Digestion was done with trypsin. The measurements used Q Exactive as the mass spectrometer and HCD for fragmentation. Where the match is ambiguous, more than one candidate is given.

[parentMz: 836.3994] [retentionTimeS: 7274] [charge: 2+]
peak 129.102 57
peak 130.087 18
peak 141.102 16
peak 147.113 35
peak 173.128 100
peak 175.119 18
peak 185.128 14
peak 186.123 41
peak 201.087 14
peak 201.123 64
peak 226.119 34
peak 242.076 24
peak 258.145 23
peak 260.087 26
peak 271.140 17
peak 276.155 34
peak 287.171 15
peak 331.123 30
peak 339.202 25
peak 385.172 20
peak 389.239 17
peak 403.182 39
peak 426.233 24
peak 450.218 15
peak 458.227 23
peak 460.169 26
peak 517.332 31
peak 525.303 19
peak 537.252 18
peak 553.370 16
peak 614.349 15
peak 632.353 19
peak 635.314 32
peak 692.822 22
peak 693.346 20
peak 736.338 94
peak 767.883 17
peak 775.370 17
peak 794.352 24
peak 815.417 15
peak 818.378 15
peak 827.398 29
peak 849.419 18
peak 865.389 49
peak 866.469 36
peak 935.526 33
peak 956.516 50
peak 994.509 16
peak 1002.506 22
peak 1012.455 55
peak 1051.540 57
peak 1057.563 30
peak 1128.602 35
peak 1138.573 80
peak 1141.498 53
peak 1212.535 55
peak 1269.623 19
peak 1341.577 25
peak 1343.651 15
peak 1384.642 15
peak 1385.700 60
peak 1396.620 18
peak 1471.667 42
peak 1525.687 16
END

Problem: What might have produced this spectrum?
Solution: SLSDMSGQSFDKIEK
Confidence: 99%

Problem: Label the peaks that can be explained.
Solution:
* 173.128 = a2+
* 736.338 = y13++
* 1138.573 = y10+
* 201.123 = b2+
* 129.102 = y1-H2O+
* 1051.540 = y9+
* 1471.667 = y13+
* 403.182 = b4+
* 866.469 = y7+
* 147.113 = y1+
* 276.155 = y2+
* 635.314 = y11++
* 517.332 = y4+
* 827.398 = precursor-H2O++
* 258.145 = y2-H2O+
* 692.822 = y12++
* 385.172 = b4-H2O+
* 1269.623 = y11+
* 632.353 = y5+
* 130.087 = y1-NH3+
* 389.239 = y3+
* 1525.687 = b14+
* 994.509 = y8+
* 614.349 = y5-H2O+
* 1384.642 = y12+